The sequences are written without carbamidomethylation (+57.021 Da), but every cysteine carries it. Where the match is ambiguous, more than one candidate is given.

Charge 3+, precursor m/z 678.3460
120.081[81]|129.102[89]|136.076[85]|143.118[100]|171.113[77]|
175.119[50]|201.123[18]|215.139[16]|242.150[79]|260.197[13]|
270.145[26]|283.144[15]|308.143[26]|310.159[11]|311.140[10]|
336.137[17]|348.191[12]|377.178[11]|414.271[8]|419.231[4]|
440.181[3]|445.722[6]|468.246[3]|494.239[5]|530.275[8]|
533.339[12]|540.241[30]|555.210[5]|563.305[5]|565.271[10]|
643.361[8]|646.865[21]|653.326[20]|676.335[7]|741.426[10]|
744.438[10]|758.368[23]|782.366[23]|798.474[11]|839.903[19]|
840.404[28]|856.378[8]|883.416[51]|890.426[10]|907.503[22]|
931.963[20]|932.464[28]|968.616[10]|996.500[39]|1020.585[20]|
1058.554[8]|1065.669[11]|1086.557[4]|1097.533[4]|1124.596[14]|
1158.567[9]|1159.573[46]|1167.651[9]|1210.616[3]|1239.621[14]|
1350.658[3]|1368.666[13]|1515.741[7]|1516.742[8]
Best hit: AVALYFEDKLTEIYSDR, probability 99%
Molecular formula: C93H141N21O30; Precursor error: +0.4 ppm; Intensity explained: 64%; Backbone bonds with an ion: 14 of 16; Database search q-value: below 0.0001; Species: Homo sapiens; Order taken from the database: A1-V2, S15-D16
Ion assignments: Imm-F 120.081, Imm-Y 136.076, a2 143.118, b2 171.113, y1 175.119, int. LT 215.139, b3 242.150, int. YF-28 283.144, int. YF 311.140, int. ALY 348.191, y3 377.178, int. YFE 440.181, y4 540.241, int. YFED 555.210, y5 653.326, y12^2+ 758.368, y6 782.366, y13^2+ 839.903, y13^2+ isotope 840.404, y7 883.416, y15^2+ 931.963, y15^2+ isotope 932.464, y8 996.500, y9 1124.596, y10 1239.621, y11-18 1350.658, y11 1368.666, y12 1515.741, y12 isotope 1516.742

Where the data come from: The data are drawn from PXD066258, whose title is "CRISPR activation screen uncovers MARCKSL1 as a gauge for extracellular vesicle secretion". Source organism: Homo sapiens. The proteins were cleaved with trypsin. Peptide fragmentation: HCD.